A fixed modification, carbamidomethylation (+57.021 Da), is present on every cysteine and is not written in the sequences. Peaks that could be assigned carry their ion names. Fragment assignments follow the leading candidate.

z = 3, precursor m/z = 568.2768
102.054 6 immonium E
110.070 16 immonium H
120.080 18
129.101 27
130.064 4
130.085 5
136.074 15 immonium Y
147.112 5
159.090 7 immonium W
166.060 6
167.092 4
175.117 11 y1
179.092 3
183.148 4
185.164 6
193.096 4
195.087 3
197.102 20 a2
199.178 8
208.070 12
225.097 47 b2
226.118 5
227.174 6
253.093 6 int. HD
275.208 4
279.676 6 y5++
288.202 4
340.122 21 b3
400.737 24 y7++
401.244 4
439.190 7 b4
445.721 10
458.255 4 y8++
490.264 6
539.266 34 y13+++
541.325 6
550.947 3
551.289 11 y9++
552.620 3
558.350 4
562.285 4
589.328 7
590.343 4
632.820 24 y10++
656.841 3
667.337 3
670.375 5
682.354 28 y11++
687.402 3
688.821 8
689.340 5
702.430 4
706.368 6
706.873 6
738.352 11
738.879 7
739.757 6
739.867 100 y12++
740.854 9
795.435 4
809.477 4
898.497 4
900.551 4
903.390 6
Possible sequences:
1. SHDVYWDIEGAVRR: 99%
PTMs: none
Molecular formula: C75H111N23O23
Calculated monoisotopic mass: 1701.8223 Da
Backbone bonds with an ion: 9 of 13
Protein: GPI-anchor transamidase component PIGS (PIGS, Q96S52)
Location: 240-253
Protein's organism: Homo sapiens
Order not fixed by the main ion series: I8-E9, G10-R13

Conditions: Taxon: Homo sapiens. The proteins had been digested by trypsin. Dissociation method: HCD.